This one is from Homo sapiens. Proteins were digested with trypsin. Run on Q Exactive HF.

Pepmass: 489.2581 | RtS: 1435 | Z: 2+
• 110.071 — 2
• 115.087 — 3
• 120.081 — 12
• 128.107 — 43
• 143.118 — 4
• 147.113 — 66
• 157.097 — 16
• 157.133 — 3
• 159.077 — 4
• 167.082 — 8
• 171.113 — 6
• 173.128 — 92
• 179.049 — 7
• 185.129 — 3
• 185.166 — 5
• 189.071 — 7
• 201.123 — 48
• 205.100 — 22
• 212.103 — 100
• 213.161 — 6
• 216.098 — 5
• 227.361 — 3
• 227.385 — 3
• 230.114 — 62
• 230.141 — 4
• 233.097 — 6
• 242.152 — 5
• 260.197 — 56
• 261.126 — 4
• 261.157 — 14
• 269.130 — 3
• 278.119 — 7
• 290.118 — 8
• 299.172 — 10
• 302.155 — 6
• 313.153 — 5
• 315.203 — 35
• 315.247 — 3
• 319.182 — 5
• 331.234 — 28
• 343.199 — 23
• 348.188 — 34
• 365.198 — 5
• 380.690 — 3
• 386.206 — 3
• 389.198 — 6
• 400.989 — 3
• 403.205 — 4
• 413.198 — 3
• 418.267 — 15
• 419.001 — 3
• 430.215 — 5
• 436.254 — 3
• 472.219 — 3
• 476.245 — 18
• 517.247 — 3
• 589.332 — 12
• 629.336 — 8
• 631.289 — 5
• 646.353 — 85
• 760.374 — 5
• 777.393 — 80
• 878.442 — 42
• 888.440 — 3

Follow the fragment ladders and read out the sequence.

The precursor at m/z 489.2581, charge 2+, has a neutral mass of 976.502 Da.

The y series is read from the C-terminus and starts from water plus a proton (19.018):
y1 147.113: +128.095 = K
y2 261.157: +114.044 = N
y3 348.188: +87.031 = S
y4 476.245: +128.057 = Q
y5 589.332: +113.087 = L/I
y6 646.353: +57.021 = G
y7 777.393: +131.040 = M
y8 878.442: +101.049 = T
From the final y ion to the full peptide (MH+): 99.07 = V

With a calculated mass of 976.501 Da, VTMGLQSNK is the matched peptide. The mass differences alone cannot distinguish L from I.

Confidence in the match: near certain
Interpreted peaks:
143.118	internal GL-CO
147.113	y1
171.113	internal GL
173.128	a2
189.071	internal MG
201.123	b2
205.100	internal TM-CO
216.098	internal QS
230.114	y4-NH3++
233.097	internal TM
242.152	internal LQ
261.157	y2
290.118	internal TMG
299.172	internal GLQ
302.155	internal MGL
348.188	y3
380.690	y7-NH3++
386.206	internal GLQS
389.198	y7++
430.215	internal MGLQ
476.245	y4
589.332	y5
646.353	y6
777.393	y7
878.442	y8